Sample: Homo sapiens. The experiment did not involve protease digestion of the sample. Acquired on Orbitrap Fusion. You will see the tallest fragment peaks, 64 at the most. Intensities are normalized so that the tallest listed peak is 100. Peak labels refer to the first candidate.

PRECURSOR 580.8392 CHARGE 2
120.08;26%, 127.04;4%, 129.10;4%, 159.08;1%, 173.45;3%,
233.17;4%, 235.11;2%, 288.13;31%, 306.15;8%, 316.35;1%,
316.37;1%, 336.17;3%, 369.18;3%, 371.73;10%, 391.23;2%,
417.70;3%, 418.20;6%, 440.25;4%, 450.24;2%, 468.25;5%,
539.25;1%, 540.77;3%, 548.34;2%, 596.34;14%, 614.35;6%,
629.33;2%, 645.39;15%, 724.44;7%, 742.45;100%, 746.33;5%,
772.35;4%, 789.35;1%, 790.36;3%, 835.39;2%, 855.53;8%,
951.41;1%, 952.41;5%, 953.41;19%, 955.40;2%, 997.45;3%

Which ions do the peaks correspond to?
[(548.34, "y5"), (645.39, "y6"), (742.45, "y7"), (371.73, "y7++"), (855.53, "y8"), (159.08, "b2"), (306.15, "b3"), (129.10, "y1-H2O"), (724.44, "y7-H2O"), (288.13, "b3-H2O"), (235.11, "internal SF"), (369.18, "internal PPSS"), (468.25, "internal PPSSV"), (596.34, "internal PPSSVK"), (120.08, "F immonium")]

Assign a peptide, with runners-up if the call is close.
{"ASFLPPSSVKK": "99%"}

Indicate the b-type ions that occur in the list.
b2 and b3.

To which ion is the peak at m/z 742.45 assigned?
m/z 742.45: y7, the last 7 residues (PPSSVKK), charge 1+.

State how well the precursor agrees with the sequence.
The calculated m/z is 580.8373, so the error is +3.2 ppm.